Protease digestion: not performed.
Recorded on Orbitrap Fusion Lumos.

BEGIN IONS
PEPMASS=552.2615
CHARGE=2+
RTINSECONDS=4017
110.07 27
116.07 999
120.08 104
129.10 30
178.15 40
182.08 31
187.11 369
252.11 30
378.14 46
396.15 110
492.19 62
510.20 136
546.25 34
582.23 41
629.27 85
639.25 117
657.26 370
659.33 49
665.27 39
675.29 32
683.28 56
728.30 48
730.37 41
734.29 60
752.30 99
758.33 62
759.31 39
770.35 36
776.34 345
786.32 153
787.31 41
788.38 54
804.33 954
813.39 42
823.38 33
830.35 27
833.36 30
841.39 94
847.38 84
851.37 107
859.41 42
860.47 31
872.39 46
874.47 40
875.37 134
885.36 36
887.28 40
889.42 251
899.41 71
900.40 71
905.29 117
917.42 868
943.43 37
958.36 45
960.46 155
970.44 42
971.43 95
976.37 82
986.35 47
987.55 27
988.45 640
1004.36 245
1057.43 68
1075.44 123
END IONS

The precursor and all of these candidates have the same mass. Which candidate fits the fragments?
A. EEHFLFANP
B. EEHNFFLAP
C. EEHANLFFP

B
Compare the matched b and y ions: 3 for A, 8 for B and 4 for C.

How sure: confident, 99%
Peaks accounted for:
mz,ion
116.07,y1
187.11,y2
396.15,b3
510.20,b4
657.26,b5
804.33,b6
917.42,b7
988.45,b8
378.14,b3-18
492.19,b4-18
639.25,b5-18
786.32,b6-18
787.31,b6-17
899.41,b7-18
900.40,b7-17
970.44,b8-18
971.43,b8-17
629.27,a5
776.34,a6
889.42,a7
960.46,a8
252.11,HN internal
546.25,HNFF internal
110.07,imm H
120.08,imm F